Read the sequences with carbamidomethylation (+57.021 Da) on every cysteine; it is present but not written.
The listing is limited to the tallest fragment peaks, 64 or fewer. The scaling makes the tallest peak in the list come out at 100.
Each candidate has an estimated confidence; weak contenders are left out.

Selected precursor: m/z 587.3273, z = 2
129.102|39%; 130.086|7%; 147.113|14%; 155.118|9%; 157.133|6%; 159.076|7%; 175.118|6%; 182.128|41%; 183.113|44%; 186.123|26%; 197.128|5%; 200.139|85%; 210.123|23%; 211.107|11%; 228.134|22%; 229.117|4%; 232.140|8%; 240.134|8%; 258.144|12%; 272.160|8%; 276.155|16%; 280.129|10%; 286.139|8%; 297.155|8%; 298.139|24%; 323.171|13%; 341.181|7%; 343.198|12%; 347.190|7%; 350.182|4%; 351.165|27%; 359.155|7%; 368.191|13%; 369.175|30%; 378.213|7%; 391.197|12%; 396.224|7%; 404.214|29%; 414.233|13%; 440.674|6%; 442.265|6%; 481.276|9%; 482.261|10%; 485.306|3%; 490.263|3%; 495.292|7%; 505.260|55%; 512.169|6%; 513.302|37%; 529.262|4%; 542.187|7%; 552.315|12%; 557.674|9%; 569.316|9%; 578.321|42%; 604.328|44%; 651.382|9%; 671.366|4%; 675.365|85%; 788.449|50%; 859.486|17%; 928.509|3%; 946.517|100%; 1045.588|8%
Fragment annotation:
147.113,y1
276.155,y2
347.190,y3
404.214,y4
505.260,y5
604.328,y6
675.365,y7
788.449,y8
859.486,y9
946.517,y10
1045.588,y11
228.134,b2
129.102,y1-H2O
130.086,y1-NH3
258.144,y2-H2O
928.509,y10-H2O
210.123,b2-H2O
211.107,b2-NH3
297.155,b3-H2O
298.139,b3-NH3
368.191,b4-H2O
369.175,b4-NH3
481.276,b5-H2O
482.261,b5-NH3
552.315,b6-H2O
651.382,b7-H2O
200.139,a2
578.321,precursor-H2O^2
159.076,SA internal
272.160,SAL internal
343.198,SALA internal
359.155,TGAE internal
Candidates, best first:
  QVSALAVTGAEK (99%)
Modifications: none | Elemental formula: C50H88N14O18 | Calculated mass: 1172.6401 Da | Backbone bonds with an ion: 11 of 11 | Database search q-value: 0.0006 | Measured neutral mass: 1172.640 Da

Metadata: Proteolytic enzyme: trypsin. Instrument: Orbitrap Fusion Lumos.